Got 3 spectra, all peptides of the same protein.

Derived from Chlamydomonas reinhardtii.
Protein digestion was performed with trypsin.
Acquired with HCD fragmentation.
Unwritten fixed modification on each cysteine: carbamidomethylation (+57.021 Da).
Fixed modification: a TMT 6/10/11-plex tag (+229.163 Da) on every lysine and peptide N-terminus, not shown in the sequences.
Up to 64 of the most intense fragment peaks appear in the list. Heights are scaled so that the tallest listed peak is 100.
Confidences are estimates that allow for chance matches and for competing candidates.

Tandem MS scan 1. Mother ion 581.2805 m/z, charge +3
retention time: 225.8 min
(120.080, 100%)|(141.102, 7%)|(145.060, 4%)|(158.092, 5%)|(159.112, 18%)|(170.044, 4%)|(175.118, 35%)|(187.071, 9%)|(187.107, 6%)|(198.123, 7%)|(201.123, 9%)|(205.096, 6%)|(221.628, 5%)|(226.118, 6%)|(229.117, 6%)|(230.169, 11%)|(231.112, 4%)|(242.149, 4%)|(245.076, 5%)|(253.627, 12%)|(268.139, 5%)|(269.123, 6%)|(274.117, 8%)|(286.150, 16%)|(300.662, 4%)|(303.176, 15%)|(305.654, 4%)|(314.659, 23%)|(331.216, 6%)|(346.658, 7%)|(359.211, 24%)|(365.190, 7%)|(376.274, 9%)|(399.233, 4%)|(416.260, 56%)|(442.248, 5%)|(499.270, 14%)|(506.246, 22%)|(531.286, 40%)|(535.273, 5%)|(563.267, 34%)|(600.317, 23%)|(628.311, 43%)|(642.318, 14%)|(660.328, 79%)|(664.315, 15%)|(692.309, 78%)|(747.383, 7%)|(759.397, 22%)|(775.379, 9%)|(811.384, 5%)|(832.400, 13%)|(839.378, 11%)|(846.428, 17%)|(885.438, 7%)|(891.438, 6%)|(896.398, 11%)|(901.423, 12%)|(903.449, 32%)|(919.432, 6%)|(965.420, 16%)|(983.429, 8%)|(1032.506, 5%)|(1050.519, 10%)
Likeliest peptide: EM(ox)GEFGSVEDIQR
Estimated confidence: 0.99
Lower-ranked matches: none
Peak annotations: {"120.080": "imm F", "145.060": "internal GS", "158.092": "y1-NH3", "159.112": "internal SV-CO", "175.118": "y1", "187.071": "internal GE", "187.107": "internal SV", "201.123": "internal VE-CO", "205.096": "internal FG", "229.117": "internal VE", "230.169": "tag ion", "242.149": "internal IQ", "245.076": "internal ED", "286.150": "y2-NH3", "303.176": "y2", "331.216": "a1", "359.211": "b1", "399.233": "y3-NH3", "416.260": "y3", "442.248": "b2-CH4SO", "499.270": "b3-CH4SO", "506.246": "b2", "531.286": "y4", "535.273": "a3", "563.267": "b3", "628.311": "b4-CH4SO", "642.318": "y5-H2O", "660.328": "y5", "664.315": "a4", "692.309": "b4", "759.397": "y6", "775.379": "b5-CH4SO", "811.384": "a5", "832.400": "b6-CH4SO", "839.378": "b5", "846.428": "y7", "885.438": "y8-H2O", "896.398": "b6", "903.449": "y8", "919.432": "b7-CH4SO", "965.420": "b7-H2O", "983.429": "b7", "1032.506": "y9-H2O", "1050.519": "y9"}

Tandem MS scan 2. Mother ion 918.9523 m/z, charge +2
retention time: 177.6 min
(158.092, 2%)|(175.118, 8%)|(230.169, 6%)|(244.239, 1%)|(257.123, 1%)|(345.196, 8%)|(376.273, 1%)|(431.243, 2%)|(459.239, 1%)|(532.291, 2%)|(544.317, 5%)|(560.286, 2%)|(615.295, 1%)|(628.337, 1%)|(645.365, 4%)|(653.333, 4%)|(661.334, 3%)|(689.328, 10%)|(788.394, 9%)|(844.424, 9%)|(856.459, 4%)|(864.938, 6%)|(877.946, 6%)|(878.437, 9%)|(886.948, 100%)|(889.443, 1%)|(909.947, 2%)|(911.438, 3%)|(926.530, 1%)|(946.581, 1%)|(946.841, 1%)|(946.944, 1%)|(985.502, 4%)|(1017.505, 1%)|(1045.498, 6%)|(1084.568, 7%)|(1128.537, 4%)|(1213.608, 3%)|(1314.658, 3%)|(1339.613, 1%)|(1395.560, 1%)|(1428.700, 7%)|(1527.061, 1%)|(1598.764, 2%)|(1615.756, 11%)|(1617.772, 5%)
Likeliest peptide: DNTEVEQM(ox)TQQIR
Estimated confidence: 0.99
Lower-ranked matches: none
Peak annotations: {"158.092": "y1-NH3", "175.118": "y1", "230.169": "tag ion", "345.196": "b1", "431.243": "a2", "459.239": "b2", "532.291": "a3", "544.317": "y4", "560.286": "b3", "628.337": "y5-NH3", "645.365": "y5", "661.334": "a4", "689.328": "b4", "788.394": "b5", "856.459": "y7-CH4SO", "886.948": "precursor-CH4SO++", "909.947": "precursor-H2O++", "985.502": "y8-CH4SO", "1017.505": "a7", "1045.498": "b7", "1084.568": "y9-CH4SO", "1128.537": "b8-CH4SO", "1213.608": "y10-CH4SO", "1314.658": "y11-CH4SO", "1428.700": "y12-CH4SO"}

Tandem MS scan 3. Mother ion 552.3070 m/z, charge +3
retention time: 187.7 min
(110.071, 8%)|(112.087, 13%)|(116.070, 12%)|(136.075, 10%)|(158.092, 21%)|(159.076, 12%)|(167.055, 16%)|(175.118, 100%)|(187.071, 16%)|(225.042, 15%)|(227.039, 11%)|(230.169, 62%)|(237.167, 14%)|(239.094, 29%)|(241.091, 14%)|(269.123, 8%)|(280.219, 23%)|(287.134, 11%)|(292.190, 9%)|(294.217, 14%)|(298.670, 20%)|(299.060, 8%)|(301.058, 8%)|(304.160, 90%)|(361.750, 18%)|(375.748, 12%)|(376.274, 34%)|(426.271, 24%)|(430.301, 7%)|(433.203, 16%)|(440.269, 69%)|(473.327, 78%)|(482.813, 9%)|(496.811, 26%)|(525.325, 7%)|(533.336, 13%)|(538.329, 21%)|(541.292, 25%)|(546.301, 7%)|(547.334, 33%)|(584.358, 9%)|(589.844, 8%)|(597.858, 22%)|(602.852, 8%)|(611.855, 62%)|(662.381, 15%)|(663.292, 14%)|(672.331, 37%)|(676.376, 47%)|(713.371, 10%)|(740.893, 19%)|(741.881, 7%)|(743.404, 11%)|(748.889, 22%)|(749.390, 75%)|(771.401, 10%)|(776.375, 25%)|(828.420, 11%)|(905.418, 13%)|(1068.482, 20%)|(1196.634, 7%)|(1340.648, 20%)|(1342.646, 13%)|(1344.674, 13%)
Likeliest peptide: KYELTEEER
Estimated confidence: 0.99
Lower-ranked matches: none
Peak annotations: {"112.087": "imm R-NH3", "136.075": "imm Y", "158.092": "y1-NH3", "175.118": "y1", "230.169": "tag ion", "287.134": "y2-NH3", "294.217": "b1++", "304.160": "y2", "375.748": "b2++", "433.203": "y3", "440.269": "b3++", "496.811": "b4++", "538.329": "b5-H2O++", "546.301": "precursor-H2O+++", "547.334": "b5++", "602.852": "b6-H2O++", "611.855": "b6++", "663.292": "y5", "676.376": "b7++", "740.893": "b8++", "776.375": "y6", "905.418": "y7", "1068.482": "y8"}

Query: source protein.
Intraflagellar transport protein 74 (IFT74, Q6RCE1).

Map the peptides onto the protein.
KYELTEEER (330-338), DNTEVEQMTQQIR (358-370), EMGEFGSVEDIQR (526-538).

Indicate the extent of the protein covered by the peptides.
They cover 5% of the protein, 35 of its 641 residues.